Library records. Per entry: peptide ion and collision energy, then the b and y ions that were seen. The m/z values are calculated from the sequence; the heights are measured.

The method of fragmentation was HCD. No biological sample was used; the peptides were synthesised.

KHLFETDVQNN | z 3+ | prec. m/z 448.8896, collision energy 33
> 1098.558: 2 [b9]
> 970.499: 12 [b8]
> 871.431: 50 [b7]
> 756.404: 7 [b6]
> 655.356: 12 [b5]
> 549.783: 2 [b9(2+)]
> 526.314: 10 [b4]
> 485.753: 15 [b8(2+)]
> 436.219: 100 [b7(2+)]
> 379.245: 29 [b3]
> 378.706: 10 [b6(2+)]
> 328.182: 8 [b5(2+)]
> 266.161: 21 [b2]
> 247.104: 17 [y2]
> 133.061: 91 [y1]

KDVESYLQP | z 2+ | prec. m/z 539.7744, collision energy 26
> 963.478: 70 [b8]
> 835.420: 46 [y7]
> 736.351: 2 [y6]
> 722.336: 55 [b6]
> 559.272: 6 [b5]
> 482.243: 3 [b8(2+)]
> 472.240: 6 [b4]
> 418.213: 12 [b7(2+)]
> 361.671: 2 [b6(2+)]
> 357.213: 1 [y3]
> 343.198: 3 [b3]
> 244.129: 6 [y2]
> 116.071: 100 [y1]

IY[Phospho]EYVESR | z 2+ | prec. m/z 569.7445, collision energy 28
> 1025.398: 100 [y7]
> 877.338: 2 [b6]
> 782.368: 96 [y6]
> 748.295: 3 [b5]
> 653.325: 45 [y5]
> 649.227: 11 [b4]
> 490.262: 30 [y4]
> 486.164: 36 [b3]
> 391.194: 28 [y3]
> 357.121: 54 [b2]
> 262.151: 32 [y2]
> 175.119: 5 [y1]